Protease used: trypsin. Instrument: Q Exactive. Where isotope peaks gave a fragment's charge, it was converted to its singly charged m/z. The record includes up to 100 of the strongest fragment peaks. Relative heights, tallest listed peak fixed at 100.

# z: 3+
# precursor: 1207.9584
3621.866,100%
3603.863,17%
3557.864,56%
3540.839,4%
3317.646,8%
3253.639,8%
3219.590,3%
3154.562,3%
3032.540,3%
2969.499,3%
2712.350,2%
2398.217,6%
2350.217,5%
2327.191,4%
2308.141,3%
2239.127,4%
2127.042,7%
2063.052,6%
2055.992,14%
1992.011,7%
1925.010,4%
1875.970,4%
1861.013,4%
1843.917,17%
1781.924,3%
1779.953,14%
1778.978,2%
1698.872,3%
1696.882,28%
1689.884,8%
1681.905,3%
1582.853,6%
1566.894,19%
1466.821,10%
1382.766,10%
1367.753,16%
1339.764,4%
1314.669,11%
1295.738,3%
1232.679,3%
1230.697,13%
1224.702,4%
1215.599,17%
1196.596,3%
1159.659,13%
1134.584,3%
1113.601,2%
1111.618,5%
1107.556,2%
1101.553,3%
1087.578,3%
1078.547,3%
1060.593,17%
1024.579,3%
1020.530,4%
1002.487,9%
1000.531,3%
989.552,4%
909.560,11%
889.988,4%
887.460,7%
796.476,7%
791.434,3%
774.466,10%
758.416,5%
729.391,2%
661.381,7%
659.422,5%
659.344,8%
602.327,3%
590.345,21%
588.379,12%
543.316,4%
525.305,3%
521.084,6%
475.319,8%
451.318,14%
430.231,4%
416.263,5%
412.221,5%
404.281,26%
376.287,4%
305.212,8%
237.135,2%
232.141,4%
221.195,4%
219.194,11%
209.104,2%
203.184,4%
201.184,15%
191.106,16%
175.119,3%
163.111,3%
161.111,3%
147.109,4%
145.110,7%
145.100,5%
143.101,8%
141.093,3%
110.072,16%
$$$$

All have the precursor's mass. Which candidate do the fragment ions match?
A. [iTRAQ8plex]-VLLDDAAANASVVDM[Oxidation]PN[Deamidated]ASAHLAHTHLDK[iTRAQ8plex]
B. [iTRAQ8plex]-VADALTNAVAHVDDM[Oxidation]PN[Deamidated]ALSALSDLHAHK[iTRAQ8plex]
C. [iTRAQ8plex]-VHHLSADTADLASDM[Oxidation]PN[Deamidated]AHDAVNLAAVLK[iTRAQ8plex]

B, that is, [iTRAQ8plex]-VADALTNAVAHVDDM[Oxidation]PN[Deamidated]ALSALSDLHAHK[iTRAQ8plex]. Count the b and y ions that match: 2 for A, 34 for B and 3 for C.

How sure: 0.99
Peak labels: [(110.072, "imm H"), (209.104, "internal AH"), (237.135, "internal HV"), (305.212, "whole tag"), (376.287, "a1+"), (404.281, "b1+"), (451.318, "y1+"), (475.319, "b2+"), (588.379, "y2+"), (590.345, "b3+"), (659.422, "y3+"), (661.381, "b4+"), (774.466, "b5+"), (791.434, "b13++"), (796.476, "y4+"), (889.988, "y14++"), (909.560, "y5+"), (989.552, "b7+"), (1024.579, "y6+"), (1060.593, "b8+"), (1078.547, "y17++"), (1111.618, "y7+"), (1159.659, "b9+"), (1196.596, "y19++"), (1224.702, "y8+"), (1230.697, "b10+"), (1295.738, "y9+"), (1339.764, "a11+"), (1367.753, "b11+"), (1382.766, "y10+"), (1466.821, "b12+"), (1566.894, "y12+"), (1681.905, "y13+"), (1696.882, "b14+"), (1778.978, "y14+"), (1843.917, "b15+"), (2055.992, "b17+"), (2127.042, "b18+"), (2398.217, "b21+"), (3032.540, "y26+"), (3154.562, "b28-NH3+"), (3621.866, "prec+")]